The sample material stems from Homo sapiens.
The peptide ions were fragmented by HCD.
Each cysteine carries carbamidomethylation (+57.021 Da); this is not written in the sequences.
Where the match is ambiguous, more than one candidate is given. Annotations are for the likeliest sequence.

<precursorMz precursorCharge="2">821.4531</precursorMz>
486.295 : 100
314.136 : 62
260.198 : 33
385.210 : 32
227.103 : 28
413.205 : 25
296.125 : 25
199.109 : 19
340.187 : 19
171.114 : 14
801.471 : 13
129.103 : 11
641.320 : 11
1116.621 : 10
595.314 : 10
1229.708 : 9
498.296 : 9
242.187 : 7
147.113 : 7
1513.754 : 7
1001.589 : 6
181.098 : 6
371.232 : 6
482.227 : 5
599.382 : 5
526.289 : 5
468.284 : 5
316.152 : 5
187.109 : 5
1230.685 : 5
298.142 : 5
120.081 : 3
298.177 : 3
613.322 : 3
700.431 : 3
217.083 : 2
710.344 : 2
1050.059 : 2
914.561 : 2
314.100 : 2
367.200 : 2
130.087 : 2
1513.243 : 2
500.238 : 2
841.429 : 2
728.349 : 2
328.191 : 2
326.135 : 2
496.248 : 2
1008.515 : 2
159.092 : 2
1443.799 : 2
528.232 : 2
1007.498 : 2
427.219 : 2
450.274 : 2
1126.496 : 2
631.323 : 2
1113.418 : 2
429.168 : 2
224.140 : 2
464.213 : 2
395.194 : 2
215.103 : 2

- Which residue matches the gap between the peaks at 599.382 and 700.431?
  Gap of 101.049 observed, consistent with residue mass 101.048 for threonine (T).

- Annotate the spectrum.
    147.113 y1 +K
  260.198 y2 +L
  486.295 y4 +PE
  599.382 y5 +I
  700.431 y6 +T
  801.471 y7 +T
  914.561 y8 +L
  1001.589 y9 +S
  1116.621 y10 +D
  1229.708 y11 +L
  1443.799 y13 +DV
  199.109 b2 +PT
  314.136 b3 +D
  413.205 b4 +V
  526.289 b5 +L
  641.320 b6 +D
  728.349 b7 +S
  841.429 b8 +L
  129.103 y1-H2O
  130.087 y1-NH3
  242.187 y2-H2O
  371.232 y3-H2O
  468.284 y4-H2O
  181.098 b2-H2O
  296.125 b3-H2O
  395.194 b4-H2O
  710.344 b7-H2O
  171.114 a2
  385.210 a4
  498.296 a5
  613.322 a6
  187.109 internal DV-CO
  215.103 internal DV
  217.083 internal TD
  227.103 internal PE
  298.142 internal TDV-H2O
  316.152 internal TDV
  328.191 internal DVL
  340.187 internal IPE

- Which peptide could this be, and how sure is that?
  PTDVLDSLTTIPELK
How sure: almost certain

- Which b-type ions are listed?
  b2, b3, b4, b5, b6, b7 and b8.

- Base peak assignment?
  At m/z 486.295: y4, corresponding to the last 4 residues (PELK), charge 1+.

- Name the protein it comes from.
  Fermitin family homolog 3 (FERMT3, Q86UX7), residues 339 to 353.

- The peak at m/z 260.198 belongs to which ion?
  At m/z 260.198 the ion is y2, which denotes the last 2 residues (LK), charge 1+.